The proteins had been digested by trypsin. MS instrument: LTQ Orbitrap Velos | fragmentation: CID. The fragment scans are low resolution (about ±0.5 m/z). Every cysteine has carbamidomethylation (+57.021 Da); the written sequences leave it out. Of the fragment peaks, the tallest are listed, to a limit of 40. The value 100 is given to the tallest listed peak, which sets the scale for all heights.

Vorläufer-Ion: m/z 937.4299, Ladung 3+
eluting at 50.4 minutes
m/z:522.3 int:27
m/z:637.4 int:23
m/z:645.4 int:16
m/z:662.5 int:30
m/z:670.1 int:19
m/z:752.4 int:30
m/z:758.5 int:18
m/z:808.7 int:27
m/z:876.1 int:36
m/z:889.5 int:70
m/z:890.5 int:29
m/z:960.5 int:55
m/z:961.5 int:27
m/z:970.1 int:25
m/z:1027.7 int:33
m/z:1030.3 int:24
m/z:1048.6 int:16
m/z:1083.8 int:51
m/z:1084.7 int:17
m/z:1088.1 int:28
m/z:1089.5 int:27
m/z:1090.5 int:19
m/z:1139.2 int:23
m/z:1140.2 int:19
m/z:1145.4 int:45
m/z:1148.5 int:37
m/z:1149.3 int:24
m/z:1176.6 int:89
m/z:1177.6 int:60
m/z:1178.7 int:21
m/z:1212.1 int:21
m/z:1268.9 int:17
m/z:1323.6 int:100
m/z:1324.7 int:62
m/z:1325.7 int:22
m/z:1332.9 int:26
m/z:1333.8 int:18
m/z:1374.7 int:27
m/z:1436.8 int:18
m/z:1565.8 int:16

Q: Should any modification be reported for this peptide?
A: None.

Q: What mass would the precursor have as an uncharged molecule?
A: 2809.268 Da. Working: subtract the proton mass 1.00728 from the m/z, then multiply by 3.

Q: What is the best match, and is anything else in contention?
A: ANSDKELNNSTAEIFSEAHDDFVEK - 0.99

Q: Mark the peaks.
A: y(4) = 522.3 | y(5) = 637.4 | b(6) = 645.4 | y(11)++ = 662.5 | y(6) = 752.4 | b(7) = 758.5 | y(21)+++ or b(15)-H2O++ = 808.7 | y(23)+++ = 876.1 | y(7) = 889.5 | y(7) M+1 = 890.5 | y(8) = 960.5 | y(17)++ = 970.1 | b(19)++ = 1030.3 | y(19)++ = 1083.8 | y(9) = 1089.5 | y(9) M+1 = 1090.5 | y(20)-H2O++ = 1139.2 | b(21)++ = 1145.4 | y(20)++ = 1148.5 | y(10) = 1176.6 | y(10) M+1 = 1177.6 | y(21)++ = 1212.1 | y(11) = 1323.6 | y(11) M+1 = 1324.7 | b(24)++ = 1332.9 | b(13) = 1374.7 | y(12) = 1436.8 | y(13) = 1565.8

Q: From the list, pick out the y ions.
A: y4, y5, y6, y7, y8, y9, y10, y11, y12, y13, y17, y19, y20, y21 and y23.

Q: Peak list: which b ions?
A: b6, b7, b13, b19, b21 and b24.